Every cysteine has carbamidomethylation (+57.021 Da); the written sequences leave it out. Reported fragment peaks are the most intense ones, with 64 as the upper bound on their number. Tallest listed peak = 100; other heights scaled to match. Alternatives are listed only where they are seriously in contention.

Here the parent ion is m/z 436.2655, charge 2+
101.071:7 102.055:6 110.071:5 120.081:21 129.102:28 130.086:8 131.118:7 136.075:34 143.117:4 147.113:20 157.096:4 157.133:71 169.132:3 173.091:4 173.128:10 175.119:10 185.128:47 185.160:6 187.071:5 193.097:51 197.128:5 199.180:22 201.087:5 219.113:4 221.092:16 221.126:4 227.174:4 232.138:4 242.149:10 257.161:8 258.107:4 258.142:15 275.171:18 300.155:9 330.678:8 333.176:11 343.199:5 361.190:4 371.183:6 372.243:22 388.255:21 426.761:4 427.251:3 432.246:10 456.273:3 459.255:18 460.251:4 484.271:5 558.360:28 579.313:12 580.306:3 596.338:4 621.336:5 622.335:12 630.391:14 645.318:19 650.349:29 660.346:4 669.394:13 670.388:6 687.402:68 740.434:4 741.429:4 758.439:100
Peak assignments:
- 147.11: y1
- 275.17: y2
- 388.26: y3
- 558.36: y5
- 687.40: y6
- 758.44: y7
- 185.13: b2
- 484.27: b5
- 129.10: y1-H2O
- 130.09: y1-NH3
- 257.16: y2-H2O
- 258.14: y2-NH3
- 669.39: y6-H2O
- 740.43: y7-H2O
- 157.13: a2
- 173.09: internal AE-CO
- 187.07: internal EG
- 199.18: internal IL-CO
- 201.09: internal AE
- 227.17: internal IL
- 242.15: internal LQ
- 258.11: internal AEG
- 300.16: internal EGI
- 101.07: imm. Q
- 102.06: imm. E
Best hit: IAEGILQK
Chance of being right: 0.99
Modifications: none
Monoisotopic mass: 870.5175 Da
Error: -1.2 ppm
Bond coverage: 6 of 7
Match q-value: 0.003
Stretches of unproven order: G4-I5
Further peaks fit a co-eluting peptide: GYAFVGEK/2 at m/z 435.72, with b2 221.09, y3 333.18, y4 432.25, y5 579.31, y6 650.35

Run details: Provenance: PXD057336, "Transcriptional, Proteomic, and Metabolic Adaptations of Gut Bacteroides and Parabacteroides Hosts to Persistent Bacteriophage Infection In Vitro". Enzyme used for proteolysis: trypsin. Setup: Orbitrap Exploris 480, HCD.